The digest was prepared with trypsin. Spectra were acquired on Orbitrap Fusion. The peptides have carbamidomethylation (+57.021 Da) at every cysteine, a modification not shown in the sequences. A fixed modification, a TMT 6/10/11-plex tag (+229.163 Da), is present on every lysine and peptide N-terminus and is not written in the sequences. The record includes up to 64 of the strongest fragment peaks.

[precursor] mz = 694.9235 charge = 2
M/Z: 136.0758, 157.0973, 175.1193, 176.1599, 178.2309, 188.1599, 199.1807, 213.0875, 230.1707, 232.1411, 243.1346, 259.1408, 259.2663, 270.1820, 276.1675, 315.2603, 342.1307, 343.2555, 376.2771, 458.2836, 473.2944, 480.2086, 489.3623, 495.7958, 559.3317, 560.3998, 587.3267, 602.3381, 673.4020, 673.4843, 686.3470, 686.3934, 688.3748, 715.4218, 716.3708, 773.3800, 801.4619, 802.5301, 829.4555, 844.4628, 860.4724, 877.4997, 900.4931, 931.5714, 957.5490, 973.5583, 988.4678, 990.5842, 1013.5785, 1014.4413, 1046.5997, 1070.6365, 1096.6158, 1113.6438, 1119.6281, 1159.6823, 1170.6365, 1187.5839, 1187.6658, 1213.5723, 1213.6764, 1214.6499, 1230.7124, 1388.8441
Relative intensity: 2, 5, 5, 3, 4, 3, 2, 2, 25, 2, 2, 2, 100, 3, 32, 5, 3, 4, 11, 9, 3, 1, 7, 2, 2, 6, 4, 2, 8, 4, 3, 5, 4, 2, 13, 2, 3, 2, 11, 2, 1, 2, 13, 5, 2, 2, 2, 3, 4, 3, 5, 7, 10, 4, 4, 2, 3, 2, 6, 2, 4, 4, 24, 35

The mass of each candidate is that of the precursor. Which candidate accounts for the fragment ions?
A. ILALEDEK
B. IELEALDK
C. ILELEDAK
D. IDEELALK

D

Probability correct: 99%
Marked peaks: 230.1707 whole tag; 315.2603 a1; 343.2555 b1; 376.2771 y1; 458.2836 b2; 489.3623 y2; 559.3317 a3; 560.3998 y3; 587.3267 b3; 673.4843 y4; 688.3748 a4; 716.3708 b4; 801.4619 a5; 802.5301 y5; 829.4555 b5; 900.4931 b6; 931.5714 y6; 1013.5785 b7; 1046.5997 y7; 1388.8441 p